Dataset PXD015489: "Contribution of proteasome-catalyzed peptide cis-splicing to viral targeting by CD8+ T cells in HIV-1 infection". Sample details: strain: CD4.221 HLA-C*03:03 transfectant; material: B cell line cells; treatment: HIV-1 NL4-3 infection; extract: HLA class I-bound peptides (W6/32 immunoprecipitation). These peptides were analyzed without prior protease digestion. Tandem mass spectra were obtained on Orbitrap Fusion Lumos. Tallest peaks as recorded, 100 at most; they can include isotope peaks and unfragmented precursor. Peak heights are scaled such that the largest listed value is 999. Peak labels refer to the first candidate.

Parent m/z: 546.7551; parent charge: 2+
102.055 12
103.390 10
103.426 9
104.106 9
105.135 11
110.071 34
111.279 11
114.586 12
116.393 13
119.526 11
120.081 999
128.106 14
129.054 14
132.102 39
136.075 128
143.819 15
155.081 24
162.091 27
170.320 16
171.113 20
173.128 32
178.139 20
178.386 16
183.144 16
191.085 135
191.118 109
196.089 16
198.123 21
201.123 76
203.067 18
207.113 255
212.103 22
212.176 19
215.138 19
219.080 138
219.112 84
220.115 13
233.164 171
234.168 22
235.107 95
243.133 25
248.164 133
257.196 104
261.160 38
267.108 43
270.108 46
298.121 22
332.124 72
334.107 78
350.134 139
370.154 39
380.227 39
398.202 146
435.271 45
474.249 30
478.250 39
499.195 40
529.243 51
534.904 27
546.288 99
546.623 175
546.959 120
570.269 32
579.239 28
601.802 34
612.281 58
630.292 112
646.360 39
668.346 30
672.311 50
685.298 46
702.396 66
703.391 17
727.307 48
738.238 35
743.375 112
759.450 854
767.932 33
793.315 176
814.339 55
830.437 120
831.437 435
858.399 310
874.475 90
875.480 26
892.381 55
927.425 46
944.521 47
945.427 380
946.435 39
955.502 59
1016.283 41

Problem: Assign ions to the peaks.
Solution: 132.102 y1 +L, 398.202 y3 +HE, 529.243 y4 +M, 630.292 y5 +T, 743.375 y6 +L, 858.399 y7 +D, 945.427 y8 +S, 235.107 b2 +FS, 350.134 b3 +D, 243.133 y2-H2O, 612.281 y5-H2O, 927.425 y8-H2O, 332.124 b3-H2O, 207.113 a2, 370.154 int(TMH), 499.195 int(TMHE), 102.055 E immonium, 110.071 H immonium, 120.081 F immonium, 946.435 y8 isotope

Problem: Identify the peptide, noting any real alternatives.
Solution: FSDLTMHEL
Probability correct: 99%

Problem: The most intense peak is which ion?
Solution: At m/z 120.081 the ion is F immonium, which denotes the immonium ion of phenylalanine.

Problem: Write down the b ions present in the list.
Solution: b2 and b3.

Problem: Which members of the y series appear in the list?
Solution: y1, y3, y4, y5, y6, y7 and y8.